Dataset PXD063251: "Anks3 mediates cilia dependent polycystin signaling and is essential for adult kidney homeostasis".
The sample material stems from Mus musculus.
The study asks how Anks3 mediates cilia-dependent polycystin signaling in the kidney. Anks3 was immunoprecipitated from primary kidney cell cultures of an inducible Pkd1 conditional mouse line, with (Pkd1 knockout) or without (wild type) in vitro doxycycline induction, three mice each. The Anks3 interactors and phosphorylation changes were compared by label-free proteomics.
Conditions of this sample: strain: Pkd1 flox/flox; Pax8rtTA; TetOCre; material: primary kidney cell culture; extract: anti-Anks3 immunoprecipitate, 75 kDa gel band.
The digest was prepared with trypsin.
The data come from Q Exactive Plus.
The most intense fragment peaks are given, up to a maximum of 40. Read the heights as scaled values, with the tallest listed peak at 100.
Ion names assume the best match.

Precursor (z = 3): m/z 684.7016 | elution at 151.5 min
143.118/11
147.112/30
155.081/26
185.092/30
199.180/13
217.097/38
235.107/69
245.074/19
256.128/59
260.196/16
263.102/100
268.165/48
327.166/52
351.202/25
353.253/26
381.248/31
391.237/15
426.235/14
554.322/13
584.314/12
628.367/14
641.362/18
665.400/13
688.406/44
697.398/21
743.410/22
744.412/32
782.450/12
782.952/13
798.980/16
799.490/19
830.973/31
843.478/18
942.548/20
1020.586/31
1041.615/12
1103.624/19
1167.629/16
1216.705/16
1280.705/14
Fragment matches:
- y1 +K, 147.11
- y2 +L, 260.20
- y3 +M, 391.24
- y6 +PTV, 688.41
- y9 +GFK, 1020.59
- y10 +M(ox), 1167.63
- y10++, 584.31
- y11 +L, 1280.71
- y12++ +I, 697.40
- y14++ +GL, 782.45
- y15++ +P, 830.97
- y15+++, 554.32
- b2 +FD, 263.10
- y10-CH4SO, 1103.62
- y11-CH4SO, 1216.71
- y12-CH4SO++, 665.40
- y15-CH4SO++, 798.98
- a2, 235.11
- int PG, 155.08
- int DE, 245.07
- int PGL, 268.17
- int PGLI, 381.25
- y14++ iso1, 782.95
Peptide: FDEPGLILM(ox)GFKPTVMLK, very strong, 99%
Elemental formula: C96H154N20O25S2 | Explained intensity: 59% | Bonds covered: 11 of 17 | Source protein: X-ray repair cross-complementing protein 6 (Xrcc6, P23475) | Residues: 338-355 | Protein's organism: Mus musculus | Order not fixed by the main ion series: F1-D2, G5-L6, G10-K12, P13-V15